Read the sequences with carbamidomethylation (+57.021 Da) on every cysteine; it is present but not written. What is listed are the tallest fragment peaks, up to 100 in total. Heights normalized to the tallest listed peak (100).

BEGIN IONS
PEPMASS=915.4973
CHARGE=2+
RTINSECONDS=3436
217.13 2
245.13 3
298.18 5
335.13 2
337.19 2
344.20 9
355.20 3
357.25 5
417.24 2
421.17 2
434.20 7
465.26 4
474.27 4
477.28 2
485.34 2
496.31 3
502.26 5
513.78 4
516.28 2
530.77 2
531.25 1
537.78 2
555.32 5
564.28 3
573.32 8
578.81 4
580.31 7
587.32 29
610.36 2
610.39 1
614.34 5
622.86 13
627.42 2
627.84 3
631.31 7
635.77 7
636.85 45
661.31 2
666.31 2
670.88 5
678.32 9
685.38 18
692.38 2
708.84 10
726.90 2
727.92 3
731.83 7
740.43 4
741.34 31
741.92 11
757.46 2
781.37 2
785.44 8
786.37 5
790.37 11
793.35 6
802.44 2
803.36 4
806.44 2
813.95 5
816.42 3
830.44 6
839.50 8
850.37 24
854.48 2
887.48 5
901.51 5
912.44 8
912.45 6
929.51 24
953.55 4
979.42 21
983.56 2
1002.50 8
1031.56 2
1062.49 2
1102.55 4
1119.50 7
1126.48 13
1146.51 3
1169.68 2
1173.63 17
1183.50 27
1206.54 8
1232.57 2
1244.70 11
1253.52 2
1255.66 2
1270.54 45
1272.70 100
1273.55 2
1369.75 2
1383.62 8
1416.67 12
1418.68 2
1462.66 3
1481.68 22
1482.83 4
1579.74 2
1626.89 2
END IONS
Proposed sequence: AFIEAEEAEELLKPLK
Chance of being right: 0.85
Next best: none in contention
Mods: none; Formula: C84H136N18O27; Monoisotopic mass: 1828.9822 Da; Precursor mass error: -1.2 ppm; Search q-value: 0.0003; Neutral mass: 1828.980 Da; Residues whose order the peaks leave open: A1-F2, I3-E4, A5-E6, E7-L11, P14-K16
What each peak is: 685.38 = y12++; 357.25 = y3; 806.44 = y14++; 485.34 = y4; 1169.68 = y10; 1232.57 = b11; 1369.75 = y12; 661.31 = b6

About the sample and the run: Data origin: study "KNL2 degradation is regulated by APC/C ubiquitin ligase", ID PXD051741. Species of origin: Arabidopsis thaliana. The sample: extract: IgG bead affinity purification, in-gel tryptic digest. enzyme=trypsin. Data were collected on maXis.